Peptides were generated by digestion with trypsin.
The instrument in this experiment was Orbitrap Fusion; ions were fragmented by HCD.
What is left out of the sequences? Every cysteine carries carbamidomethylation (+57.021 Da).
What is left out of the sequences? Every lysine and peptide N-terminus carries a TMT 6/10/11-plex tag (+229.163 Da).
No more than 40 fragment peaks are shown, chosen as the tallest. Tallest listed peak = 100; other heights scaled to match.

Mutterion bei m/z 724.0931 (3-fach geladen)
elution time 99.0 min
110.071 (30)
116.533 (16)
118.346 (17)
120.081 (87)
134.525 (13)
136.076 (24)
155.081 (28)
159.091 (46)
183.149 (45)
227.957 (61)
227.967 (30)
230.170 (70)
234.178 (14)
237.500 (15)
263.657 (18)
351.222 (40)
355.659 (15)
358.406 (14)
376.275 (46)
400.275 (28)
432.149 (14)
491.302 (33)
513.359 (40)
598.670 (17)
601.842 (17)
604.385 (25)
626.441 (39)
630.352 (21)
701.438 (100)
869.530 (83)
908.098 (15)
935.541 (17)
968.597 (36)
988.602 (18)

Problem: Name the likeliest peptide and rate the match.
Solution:
1) AVILQDFWGPLPLDK: 0.99

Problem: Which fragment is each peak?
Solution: [(120.081, "immonium F"), (155.081, "GP internal"), (159.091, "immonium W"), (230.170, "cleaved tag"), (351.222, "y_4++"), (376.275, "y_1"), (400.275, "b_2"), (491.302, "y_2"), (513.359, "b_3"), (604.385, "y_3"), (626.441, "b_4"), (701.438, "y_4"), (869.530, "b_6"), (935.541, "y_14++"), (968.597, "y_7")]

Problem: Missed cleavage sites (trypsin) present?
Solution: No missed cleavages.

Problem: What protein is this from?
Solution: Tetratricopeptide repeat protein 14 homolog (CG6621, Q9VGU5), residues 161 to 175 (other genes whose proteins hold it: 1).